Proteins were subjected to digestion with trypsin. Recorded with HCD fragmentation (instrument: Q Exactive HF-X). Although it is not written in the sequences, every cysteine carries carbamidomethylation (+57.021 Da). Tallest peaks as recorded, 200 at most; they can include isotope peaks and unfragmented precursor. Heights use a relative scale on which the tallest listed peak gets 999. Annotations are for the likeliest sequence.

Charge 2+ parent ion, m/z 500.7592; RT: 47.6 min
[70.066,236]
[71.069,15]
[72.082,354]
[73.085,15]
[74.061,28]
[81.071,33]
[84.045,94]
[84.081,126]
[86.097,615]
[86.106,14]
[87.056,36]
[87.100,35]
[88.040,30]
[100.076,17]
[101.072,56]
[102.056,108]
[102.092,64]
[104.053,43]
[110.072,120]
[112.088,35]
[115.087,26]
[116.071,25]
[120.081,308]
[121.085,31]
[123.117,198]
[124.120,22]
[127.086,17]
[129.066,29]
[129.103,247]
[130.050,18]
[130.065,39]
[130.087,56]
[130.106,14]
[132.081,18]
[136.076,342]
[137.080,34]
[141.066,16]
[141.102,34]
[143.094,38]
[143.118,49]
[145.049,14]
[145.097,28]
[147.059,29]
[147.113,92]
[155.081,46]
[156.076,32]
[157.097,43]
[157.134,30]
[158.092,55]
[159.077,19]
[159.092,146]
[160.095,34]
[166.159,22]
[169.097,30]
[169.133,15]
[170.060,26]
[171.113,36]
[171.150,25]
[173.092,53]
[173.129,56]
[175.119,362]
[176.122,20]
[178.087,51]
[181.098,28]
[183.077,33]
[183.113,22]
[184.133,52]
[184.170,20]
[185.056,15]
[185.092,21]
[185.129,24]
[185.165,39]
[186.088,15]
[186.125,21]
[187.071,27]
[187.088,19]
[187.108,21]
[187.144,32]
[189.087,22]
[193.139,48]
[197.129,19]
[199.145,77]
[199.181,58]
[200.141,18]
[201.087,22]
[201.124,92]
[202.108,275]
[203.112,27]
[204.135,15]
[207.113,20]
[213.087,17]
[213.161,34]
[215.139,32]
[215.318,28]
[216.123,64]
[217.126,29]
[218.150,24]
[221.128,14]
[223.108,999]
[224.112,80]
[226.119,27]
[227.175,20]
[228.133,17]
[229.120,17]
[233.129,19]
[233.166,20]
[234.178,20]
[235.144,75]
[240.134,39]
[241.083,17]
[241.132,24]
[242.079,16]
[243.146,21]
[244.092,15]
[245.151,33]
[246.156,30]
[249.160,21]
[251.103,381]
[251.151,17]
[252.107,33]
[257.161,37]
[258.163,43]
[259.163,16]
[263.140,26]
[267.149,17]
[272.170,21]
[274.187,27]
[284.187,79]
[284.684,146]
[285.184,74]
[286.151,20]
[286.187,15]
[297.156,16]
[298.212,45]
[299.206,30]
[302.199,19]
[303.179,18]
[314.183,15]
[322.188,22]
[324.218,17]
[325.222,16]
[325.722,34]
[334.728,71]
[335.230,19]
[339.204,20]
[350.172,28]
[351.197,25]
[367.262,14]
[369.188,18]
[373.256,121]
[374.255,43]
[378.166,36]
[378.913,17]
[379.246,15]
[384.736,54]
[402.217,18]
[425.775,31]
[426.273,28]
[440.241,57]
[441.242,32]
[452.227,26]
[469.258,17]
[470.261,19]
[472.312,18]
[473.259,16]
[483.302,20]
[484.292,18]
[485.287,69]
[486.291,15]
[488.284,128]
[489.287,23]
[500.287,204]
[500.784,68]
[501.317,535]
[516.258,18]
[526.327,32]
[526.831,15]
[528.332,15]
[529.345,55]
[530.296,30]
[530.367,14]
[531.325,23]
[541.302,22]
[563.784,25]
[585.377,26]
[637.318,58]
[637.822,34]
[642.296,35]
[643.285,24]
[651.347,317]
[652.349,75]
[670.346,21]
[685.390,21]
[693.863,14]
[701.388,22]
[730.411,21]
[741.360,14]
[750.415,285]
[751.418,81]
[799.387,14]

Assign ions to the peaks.
a2: 223.11
b2: 251.10
y1: 175.12
V immonium: 72.08
Y immonium: 136.08
y5: 651.35
y6: 750.42
y4: 488.28
y3: 373.26
y6 13C: 751.42
a2 13C: 224.11
y5 13C: 652.35
y1-17: 158.09
y2-17: 257.16
internal VYD: 378.17
R-17 immonium: 112.09
Y immonium 13C: 137.08
b2 13C: 252.11
D immonium: 88.04
b3: 350.17
y2: 274.19
y4 13C: 489.29
y1 13C: 176.12
V immonium 13C: 73.09

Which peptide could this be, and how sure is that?
SYVYDVVR
Assignment confidence: firm
Close rivals: nothing close

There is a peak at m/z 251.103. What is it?
At m/z 251.103: b2, corresponding to the first 2 residues (SY), charge 1+.

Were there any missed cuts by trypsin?
Missed cleavages: none.